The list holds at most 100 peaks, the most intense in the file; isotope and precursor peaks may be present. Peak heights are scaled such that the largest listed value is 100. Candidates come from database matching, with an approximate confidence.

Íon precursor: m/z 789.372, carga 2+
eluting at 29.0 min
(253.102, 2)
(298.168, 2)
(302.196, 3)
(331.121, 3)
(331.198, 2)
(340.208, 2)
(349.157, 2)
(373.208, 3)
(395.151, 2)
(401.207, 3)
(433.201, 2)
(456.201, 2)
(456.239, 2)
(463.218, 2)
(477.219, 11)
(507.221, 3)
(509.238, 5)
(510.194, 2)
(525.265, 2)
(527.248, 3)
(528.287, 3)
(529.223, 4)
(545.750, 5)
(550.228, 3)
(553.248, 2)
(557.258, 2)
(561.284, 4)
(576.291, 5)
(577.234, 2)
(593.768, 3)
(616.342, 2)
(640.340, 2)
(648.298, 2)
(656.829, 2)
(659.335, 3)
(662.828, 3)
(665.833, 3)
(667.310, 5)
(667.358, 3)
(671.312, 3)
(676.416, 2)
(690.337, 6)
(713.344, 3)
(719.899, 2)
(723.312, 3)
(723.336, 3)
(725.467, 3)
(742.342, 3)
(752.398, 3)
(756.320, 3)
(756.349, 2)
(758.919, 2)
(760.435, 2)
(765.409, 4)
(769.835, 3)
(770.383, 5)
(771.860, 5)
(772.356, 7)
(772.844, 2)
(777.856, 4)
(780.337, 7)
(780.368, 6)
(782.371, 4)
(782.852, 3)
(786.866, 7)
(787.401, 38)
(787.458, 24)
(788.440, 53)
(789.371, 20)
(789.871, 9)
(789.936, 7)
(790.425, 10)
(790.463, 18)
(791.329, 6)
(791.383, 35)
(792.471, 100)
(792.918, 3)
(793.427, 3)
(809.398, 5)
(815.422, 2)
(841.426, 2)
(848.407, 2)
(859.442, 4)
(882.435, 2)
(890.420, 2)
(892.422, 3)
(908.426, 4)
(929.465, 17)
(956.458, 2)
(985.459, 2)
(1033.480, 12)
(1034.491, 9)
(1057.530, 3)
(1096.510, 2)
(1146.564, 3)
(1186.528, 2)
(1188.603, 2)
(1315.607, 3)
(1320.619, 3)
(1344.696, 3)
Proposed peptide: GSADTLNQTNVGNMR
Assignment confidence: confident, 99%
Modified residues: none; Theoretical neutral mass: 1576.7264 Da; Intensity explained: 19%; Bonds covered: 7 of 14
Labelled peaks: 477.219 -> y4+ | 576.291 -> y5+ | 690.337 -> y6+ | 791.383 -> y7+ | 1033.480 -> y9+ | 1146.564 -> y10+ | 331.121 -> b4+ | 527.248 -> b6-H2O+ | 780.368 -> precursor-H2O++ | 789.371 -> precursor++ | 789.871 -> precursor++ isotope | 1034.491 -> y9+ isotope

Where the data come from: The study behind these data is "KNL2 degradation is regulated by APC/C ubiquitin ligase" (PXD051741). Source species: Arabidopsis thaliana. Sample details: extract: IgG bead affinity purification, in-gel tryptic digest. Proteins were proteolysed with trypsin. Recorded on maXis.